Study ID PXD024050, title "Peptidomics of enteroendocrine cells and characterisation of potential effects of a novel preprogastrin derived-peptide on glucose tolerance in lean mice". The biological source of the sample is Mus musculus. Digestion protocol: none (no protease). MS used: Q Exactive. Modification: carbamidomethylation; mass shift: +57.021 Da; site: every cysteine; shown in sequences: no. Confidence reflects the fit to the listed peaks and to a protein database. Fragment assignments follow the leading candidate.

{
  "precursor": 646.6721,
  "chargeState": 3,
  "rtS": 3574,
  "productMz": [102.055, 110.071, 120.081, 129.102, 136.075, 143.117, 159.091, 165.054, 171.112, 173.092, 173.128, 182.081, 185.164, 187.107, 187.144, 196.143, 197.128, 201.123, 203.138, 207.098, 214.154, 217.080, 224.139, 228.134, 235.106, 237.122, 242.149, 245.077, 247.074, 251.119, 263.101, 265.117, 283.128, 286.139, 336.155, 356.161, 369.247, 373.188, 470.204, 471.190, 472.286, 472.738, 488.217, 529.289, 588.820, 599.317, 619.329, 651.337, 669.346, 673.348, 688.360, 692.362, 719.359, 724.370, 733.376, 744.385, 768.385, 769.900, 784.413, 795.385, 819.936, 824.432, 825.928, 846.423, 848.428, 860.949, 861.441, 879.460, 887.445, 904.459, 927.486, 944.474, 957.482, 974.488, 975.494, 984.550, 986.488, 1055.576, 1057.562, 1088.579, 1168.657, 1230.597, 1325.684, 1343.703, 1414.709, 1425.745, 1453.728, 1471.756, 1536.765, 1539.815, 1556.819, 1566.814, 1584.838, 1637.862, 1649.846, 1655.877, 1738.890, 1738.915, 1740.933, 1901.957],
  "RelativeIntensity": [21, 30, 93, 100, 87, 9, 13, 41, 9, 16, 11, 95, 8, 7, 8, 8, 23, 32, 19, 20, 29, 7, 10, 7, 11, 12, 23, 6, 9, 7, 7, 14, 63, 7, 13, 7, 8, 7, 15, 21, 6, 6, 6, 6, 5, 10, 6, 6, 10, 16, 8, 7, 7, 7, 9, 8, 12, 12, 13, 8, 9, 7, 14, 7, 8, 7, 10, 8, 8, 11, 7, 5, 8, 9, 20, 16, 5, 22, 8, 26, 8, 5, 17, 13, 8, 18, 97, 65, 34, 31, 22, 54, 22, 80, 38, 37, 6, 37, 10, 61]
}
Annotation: b12-18 = 1453.728, y1 = 182.081, imm Y = 136.075, b14-18 = 1637.862, b12 = 1471.756, y2 = 283.128, b13-18 = 1566.814, b14 = 1655.877, b15-18 = 1738.915, a2 = 214.154, b2 = 242.149, b13 = 1584.838, b4-17 = 471.190, imm E = 102.055, b11-17 = 1325.684, int. AT = 173.092, b4-18 = 470.204, y2-18 = 265.117, y3-18 = 336.155, b13-17^2+ = 784.413, y11^2+ = 669.346, b10-17^2+ = 599.317, b2-18 = 224.139, int. MD = 247.074, b14-17^2+ = 819.936, b3-17 = 356.161, b3 = 373.188, b4 = 488.217
Candidate: QLMDIKSRLEQEIATY (high, 99%)
Molecular formula: C84H140N22O28S
Monoisotopic mass: 1936.9928 Da
Bonds covered: 8 of 15
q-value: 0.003
From protein: Keratin, type I cytoskeletal 19 (Krt19, P19001)
Protein's organism: Mus musculus
Neutral mass: 1936.994 Da
Residues the ladder does not order: Q1-L2, K6-E12